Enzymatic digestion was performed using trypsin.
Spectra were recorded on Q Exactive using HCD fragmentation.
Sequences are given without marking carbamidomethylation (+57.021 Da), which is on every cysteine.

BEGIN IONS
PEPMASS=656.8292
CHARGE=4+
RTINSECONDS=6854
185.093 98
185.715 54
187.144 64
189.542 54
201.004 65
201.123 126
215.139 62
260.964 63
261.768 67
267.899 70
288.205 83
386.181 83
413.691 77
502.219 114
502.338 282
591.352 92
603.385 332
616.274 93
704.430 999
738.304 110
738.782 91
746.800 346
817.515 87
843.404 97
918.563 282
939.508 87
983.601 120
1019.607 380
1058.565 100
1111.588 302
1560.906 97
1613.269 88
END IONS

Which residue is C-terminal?
Residue: arginine (R).

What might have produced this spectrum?
TFHETLNCCGSNALTTLTTTILR
Confidence: 99%

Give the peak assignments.
187.144 is int. TL-CO, 215.139 is int. TL, 288.205 is y2+, 386.181 is b3+, 413.691 is b7-NH3++, 502.219 is b8++, 502.338 is y4+, 603.385 is y5+, 616.274 is b5+, 704.430 is y6+, 746.800 is b13++, 817.515 is y7+, 843.404 is b7+, 918.563 is y8+, 1019.607 is y9+

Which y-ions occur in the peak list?
y2, y4, y5, y6, y7, y8 and y9.

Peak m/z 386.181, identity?
At m/z 386.181 the ion is b3+, which denotes the first 3 residues (TFH), charge 1+.

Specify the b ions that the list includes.
b3, b5, b7, b8 and b13.